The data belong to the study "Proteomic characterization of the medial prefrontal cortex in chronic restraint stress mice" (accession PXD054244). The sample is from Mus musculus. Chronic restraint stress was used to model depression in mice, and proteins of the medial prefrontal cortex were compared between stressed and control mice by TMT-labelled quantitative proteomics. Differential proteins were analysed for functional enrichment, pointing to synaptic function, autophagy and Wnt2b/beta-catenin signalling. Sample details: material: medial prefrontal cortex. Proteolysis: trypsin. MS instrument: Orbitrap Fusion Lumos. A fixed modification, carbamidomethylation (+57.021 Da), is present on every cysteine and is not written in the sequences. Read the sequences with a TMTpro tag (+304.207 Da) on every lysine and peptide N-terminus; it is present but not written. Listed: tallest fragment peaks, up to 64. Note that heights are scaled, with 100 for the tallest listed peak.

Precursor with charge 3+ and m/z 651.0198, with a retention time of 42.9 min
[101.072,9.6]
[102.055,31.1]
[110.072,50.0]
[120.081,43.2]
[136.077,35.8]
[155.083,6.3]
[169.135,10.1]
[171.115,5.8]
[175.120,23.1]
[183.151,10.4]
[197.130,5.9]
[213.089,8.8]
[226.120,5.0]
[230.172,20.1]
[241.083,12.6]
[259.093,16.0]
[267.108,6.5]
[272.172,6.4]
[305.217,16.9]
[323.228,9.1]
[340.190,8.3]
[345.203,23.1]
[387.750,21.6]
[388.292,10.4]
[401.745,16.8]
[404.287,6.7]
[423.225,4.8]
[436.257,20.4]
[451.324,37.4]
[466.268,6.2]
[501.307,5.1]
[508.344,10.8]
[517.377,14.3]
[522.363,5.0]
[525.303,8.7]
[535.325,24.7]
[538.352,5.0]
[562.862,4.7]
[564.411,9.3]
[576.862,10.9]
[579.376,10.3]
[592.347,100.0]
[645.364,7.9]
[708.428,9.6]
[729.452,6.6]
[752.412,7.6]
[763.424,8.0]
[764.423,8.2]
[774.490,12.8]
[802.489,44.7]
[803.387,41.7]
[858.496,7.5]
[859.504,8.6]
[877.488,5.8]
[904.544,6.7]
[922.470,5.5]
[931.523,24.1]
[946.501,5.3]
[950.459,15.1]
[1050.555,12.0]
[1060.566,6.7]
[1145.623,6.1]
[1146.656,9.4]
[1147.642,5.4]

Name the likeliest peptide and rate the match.
GYYDFPPVEAGK
Confidence: 99%
Runners-up: n/a

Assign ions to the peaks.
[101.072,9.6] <?>
[102.055,31.1] <E immonium>
[110.072,50.0] <?>
[120.081,43.2] <F immonium>
[136.077,35.8] <Y immonium>
[155.083,6.3] <?>
[169.135,10.1] <?>
[171.115,5.8] <?>
[175.120,23.1] <?>
[183.151,10.4] <?>
[197.130,5.9] <?>
[213.089,8.8] <?>
[226.120,5.0] <?>
[230.172,20.1] <?>
[241.083,12.6] <?>
[259.093,16.0] <?>
[267.108,6.5] <?>
[272.172,6.4] <?>
[305.217,16.9] <cleaved tag>
[323.228,9.1] <?>
[340.190,8.3] <?>
[345.203,23.1] <?>
[387.750,21.6] <?>
[388.292,10.4] <?>
[401.745,16.8] <?>
[404.287,6.7] <?>
[423.225,4.8] <internal PPVE>
[436.257,20.4] <?>
[451.324,37.4] <y1>
[466.268,6.2] <?>
[501.307,5.1] <y7^2>
[508.344,10.8] <y2>
[517.377,14.3] <?>
[522.363,5.0] <?>
[525.303,8.7] <b2>
[535.325,24.7] <?>
[538.352,5.0] <?>
[562.862,4.7] <?>
[564.411,9.3] <?>
[576.862,10.9] <?>
[579.376,10.3] <y3>
[592.347,100.0] <?>
[645.364,7.9] <?>
[708.428,9.6] <y4>
[729.452,6.6] <?>
[752.412,7.6] <?>
[763.424,8.0] <?>
[764.423,8.2] <?>
[774.490,12.8] <?>
[802.489,44.7] <?>
[803.387,41.7] <b4>
[858.496,7.5] <?>
[859.504,8.6] <?>
[877.488,5.8] <?>
[904.544,6.7] <y6>
[922.470,5.5] <a5>
[931.523,24.1] <?>
[946.501,5.3] <?>
[950.459,15.1] <b5>
[1050.555,12.0] <?>
[1060.566,6.7] <?>
[1145.623,6.1] <?>
[1146.656,9.4] <?>
[1147.642,5.4] <?>

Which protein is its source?
RIKEN cDNA D430041D05 gene (D430041D05Rik, A0A2R8VKG2), residues 1667 to 1678; it is shared, with other genes numbering 1.

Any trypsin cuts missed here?
Missed cleavages: none.

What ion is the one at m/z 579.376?
At m/z 579.376: y3, corresponding to the last 3 residues (AGK), charge 1+.

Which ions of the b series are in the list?
b2, b4 and b5.